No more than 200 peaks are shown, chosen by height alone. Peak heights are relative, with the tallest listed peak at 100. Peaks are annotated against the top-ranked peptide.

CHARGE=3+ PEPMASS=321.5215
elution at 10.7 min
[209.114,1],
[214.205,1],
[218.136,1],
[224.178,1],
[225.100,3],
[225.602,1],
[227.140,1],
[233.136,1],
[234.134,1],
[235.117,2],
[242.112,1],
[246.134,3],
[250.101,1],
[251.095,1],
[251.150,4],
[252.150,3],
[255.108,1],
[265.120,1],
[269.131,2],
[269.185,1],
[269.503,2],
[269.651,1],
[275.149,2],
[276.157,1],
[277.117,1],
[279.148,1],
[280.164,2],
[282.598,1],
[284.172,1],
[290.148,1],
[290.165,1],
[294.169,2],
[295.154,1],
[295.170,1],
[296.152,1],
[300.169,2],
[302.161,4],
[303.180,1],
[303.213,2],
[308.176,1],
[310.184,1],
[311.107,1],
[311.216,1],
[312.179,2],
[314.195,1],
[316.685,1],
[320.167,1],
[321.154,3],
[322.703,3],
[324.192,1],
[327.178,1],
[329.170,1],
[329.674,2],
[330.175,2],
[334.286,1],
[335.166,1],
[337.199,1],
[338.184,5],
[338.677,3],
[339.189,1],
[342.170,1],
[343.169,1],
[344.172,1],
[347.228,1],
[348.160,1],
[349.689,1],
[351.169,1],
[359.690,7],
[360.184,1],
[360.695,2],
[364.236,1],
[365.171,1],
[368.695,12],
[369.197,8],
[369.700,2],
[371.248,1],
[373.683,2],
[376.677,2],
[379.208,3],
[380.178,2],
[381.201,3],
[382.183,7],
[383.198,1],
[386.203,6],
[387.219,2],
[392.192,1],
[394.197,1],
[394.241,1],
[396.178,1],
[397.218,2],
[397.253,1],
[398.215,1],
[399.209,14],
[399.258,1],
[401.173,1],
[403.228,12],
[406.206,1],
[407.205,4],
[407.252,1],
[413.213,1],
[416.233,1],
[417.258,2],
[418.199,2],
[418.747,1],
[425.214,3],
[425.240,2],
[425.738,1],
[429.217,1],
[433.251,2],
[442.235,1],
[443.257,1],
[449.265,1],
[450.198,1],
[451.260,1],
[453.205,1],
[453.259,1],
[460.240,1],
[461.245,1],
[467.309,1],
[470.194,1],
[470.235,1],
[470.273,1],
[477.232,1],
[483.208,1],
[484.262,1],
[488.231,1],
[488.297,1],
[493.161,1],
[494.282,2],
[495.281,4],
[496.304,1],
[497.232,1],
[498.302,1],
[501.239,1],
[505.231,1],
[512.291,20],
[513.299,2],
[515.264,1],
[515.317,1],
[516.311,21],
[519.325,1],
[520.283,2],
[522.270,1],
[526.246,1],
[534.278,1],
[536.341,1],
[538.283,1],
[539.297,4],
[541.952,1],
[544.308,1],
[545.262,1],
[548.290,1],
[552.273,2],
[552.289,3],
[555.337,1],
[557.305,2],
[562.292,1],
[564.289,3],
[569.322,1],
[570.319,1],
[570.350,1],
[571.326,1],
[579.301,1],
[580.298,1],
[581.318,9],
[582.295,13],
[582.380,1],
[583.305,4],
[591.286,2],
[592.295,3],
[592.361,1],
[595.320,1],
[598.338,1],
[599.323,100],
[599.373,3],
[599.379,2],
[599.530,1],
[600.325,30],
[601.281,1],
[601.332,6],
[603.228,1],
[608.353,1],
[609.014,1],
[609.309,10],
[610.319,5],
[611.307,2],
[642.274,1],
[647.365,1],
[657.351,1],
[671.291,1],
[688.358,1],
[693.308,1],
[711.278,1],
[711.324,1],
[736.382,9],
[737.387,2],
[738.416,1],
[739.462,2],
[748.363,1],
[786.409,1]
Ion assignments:
| m/z | ion |
|---|---|
| 599.323 | y5 |
| 512.291 | y4 |
| 399.209 | y3 |
| 582.295 | y5-NH3 |
| 368.695 | y6++ |
| 736.382 | y6 |
| 581.318 | y5-H2O |
| 369.197 | y6++ iso1 |
| 382.183 | y3-NH3 |
| 359.690 | y6-H2O++ |
| 338.184 | internal-IHS |
| 251.150 | internal-IH |
| 225.100 | internal-HS |
| 381.201 | y3-H2O |
| 246.134 | y6+++ |
| 425.214 | internal-HSLS |
| 312.179 | y2 |
| 494.282 | y4-H2O |
| 369.700 | y6++ iso2 |
| 294.169 | y2-H2O |
| 300.169 | y5++ |
| 513.299 | y4 iso1 |
| 425.240 | y7++ |
| 737.387 | y6 iso1 |
| 433.251 | b4-H2O |
| 364.236 | b3 |
| 425.738 | y7++ iso1 |
| 451.260 | b4 |
| 360.184 | y6-NH3++ |
| 295.154 | y2-NH3 |
| 416.233 | y7-H2O++ |
| 339.189 | internal-IHS iso1 |
| 295.170 | y2-H2O iso1 |
Top hit: IIHSLSHR 99%
PTMs: none
Elemental formula: C42H71N15O11
Precursor error: -3.2 ppm
Explained intensity: 45%
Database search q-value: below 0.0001
Residues the ladder does not order: H7-R8

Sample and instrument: In terms of species, the sample is from Flavobacterium sp. F52. Sample details: strain: DSM2064 (UW101); material: whole cells; medium: minimal A medium with xyloglucan. Cleavage enzyme: trypsin. Measurements were performed with Orbitrap Fusion as the instrument.